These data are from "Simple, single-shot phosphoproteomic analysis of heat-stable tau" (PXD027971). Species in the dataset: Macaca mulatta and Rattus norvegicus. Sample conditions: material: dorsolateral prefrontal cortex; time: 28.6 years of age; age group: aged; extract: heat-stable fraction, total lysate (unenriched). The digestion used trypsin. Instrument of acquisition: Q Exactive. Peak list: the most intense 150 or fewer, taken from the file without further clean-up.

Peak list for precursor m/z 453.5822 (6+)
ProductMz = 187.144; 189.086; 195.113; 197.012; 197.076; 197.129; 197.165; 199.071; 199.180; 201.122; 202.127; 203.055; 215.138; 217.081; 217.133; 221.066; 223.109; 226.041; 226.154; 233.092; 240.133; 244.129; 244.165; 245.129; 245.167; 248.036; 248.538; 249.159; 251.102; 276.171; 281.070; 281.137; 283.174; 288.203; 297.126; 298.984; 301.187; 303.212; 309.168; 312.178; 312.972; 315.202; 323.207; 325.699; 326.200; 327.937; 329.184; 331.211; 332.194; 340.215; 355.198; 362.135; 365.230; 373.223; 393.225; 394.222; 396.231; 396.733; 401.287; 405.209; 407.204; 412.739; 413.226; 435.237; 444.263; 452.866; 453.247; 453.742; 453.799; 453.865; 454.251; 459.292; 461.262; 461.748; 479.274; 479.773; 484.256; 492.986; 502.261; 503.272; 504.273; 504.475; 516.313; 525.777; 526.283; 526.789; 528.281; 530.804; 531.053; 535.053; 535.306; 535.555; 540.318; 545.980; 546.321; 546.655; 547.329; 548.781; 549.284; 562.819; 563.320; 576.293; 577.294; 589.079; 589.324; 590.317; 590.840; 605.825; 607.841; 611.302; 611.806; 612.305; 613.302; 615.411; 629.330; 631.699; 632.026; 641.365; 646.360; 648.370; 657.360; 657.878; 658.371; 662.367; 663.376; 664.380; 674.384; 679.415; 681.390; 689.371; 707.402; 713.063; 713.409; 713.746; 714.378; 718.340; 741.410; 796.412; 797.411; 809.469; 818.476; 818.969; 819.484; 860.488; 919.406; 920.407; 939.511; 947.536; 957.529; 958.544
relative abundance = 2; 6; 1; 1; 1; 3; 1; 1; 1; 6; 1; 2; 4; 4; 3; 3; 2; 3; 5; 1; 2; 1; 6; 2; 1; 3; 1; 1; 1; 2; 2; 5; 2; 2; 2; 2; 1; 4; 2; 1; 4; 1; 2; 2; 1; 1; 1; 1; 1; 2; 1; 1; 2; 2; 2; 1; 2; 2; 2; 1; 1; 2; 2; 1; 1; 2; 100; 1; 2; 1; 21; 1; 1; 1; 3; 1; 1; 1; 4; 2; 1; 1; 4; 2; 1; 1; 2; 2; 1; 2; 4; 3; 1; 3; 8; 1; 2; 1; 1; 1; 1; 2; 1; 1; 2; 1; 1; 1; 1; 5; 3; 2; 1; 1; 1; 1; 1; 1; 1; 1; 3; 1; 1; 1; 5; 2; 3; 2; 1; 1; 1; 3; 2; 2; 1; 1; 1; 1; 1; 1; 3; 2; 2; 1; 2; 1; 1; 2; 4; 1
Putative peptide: SLYSEPFKEPPKVEKPSVQSSKPK (90%)
Modified residues: none; Formula: C124H198N30O38; Cleavages seen: 11 of 23; Protein's organism: Macaca mulatta; Observed mass: 2715.450 Da
Fragment ions:
546.321 y(5)+
244.165 y(2)+
201.122 b(2)+
226.154 y(2)-H2O+
957.529 y(9)+
502.261 internal-EPFK
657.360 y(6)-NH3+
479.274 y(9)++
818.476 y(15)++
545.980 y(15)+++
674.384 y(6)+
713.063 y(19)+++
679.415 internal-PPKVEK
373.223 internal-PFK
323.207 internal-PPK
547.329 y(5)+ M+1
329.184 y(6)-NH3++
459.292 y(4)+
860.488 y(8)+
202.127 b(2)+ M+1
607.841 y(11)++
355.198 internal-KEP
405.209 internal-FKE
479.773 y(9)++ M+1
631.699 y(17)+++
648.370 y(12)-H2O++
809.469 y(15)-H2O++
939.511 y(9)-H2O+
245.167 y(2)+ M+1